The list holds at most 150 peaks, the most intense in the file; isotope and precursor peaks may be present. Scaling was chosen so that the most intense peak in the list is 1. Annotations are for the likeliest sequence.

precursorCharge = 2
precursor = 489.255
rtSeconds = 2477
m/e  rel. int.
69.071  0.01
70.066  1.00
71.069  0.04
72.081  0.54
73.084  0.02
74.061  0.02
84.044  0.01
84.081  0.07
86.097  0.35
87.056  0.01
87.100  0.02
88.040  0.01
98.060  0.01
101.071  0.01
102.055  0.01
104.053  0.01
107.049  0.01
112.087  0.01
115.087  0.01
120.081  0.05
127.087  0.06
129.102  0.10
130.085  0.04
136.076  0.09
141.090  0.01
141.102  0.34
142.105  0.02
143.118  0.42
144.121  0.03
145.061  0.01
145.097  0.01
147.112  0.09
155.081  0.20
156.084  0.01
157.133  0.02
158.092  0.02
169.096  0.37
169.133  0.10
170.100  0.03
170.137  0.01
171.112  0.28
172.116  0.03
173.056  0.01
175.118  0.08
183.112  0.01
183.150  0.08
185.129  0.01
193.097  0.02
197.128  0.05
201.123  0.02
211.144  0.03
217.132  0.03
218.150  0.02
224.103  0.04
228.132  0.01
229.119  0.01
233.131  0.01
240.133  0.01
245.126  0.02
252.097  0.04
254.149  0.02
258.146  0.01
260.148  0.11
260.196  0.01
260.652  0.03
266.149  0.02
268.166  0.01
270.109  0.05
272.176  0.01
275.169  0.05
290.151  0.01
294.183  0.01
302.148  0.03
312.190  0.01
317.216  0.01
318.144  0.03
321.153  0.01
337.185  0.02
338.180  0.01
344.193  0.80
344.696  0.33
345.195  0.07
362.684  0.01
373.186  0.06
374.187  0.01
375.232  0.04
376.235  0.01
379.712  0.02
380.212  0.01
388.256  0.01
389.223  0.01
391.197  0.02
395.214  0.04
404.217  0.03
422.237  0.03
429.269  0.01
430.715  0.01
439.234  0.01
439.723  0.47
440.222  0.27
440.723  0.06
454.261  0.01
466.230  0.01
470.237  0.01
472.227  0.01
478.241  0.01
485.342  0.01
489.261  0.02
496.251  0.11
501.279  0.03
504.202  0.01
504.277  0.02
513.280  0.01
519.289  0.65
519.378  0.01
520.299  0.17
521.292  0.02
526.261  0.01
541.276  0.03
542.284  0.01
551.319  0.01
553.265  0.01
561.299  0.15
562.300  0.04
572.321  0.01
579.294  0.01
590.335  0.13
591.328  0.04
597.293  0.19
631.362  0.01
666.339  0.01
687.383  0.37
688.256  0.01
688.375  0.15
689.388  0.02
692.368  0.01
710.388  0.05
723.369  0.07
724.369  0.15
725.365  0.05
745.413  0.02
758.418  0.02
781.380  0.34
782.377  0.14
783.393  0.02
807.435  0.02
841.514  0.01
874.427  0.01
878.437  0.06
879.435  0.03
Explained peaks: 175.118 (y1), 375.232 (y3), 504.277 (y4), 561.299 (y5), 724.369 (y6), 362.684 (y6²⁺), 781.380 (y7), 391.197 (y7²⁺), 878.437 (y8), 439.723 (y8²⁺), 197.128 (b2), 254.149 (b3), 158.092 (y1-NH3), 430.715 (y8-H2O²⁺), 169.133 (a2), 318.144 (internal PGY), 70.066 (P immonium), 72.081 (V immonium), 84.044 (E-H2O immonium), 86.097 (L/I immonium), 102.055 (E immonium), 112.087 (R-NH3 immonium), 136.076 (Y immonium), 71.069 (P immonium iso1), 73.084 (V immonium iso1), 87.100 (L/I immonium iso1), 170.137 (a2 iso1), 376.235 (y3 iso1), 440.222 (y8²⁺ iso1), 440.723 (y8²⁺ iso2), 562.300 (y5 iso1), 725.365 (y6 iso1), 782.377 (y7 iso1), 879.435 (y8 iso1)
Match: VPGYGESIR - 0.99
PTMs: none
Formula: C43H68N12O14
Calculated monoisotopic mass: 976.4978 Da
Intensity explained: 39%
Cleavages seen: 7 of 8
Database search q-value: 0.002
From protein: Ribosome biogenesis protein ERB1 (ERB1, Q04660)
Species: Saccharomyces cerevisiae
Neutral mass: 976.495 Da

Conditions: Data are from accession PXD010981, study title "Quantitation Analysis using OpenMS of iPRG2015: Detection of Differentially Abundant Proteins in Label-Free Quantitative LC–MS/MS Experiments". The sample originates from Saccharomyces cerevisiae. Digested with trypsin. Fragmentation: HCD; instrument: Q Exactive.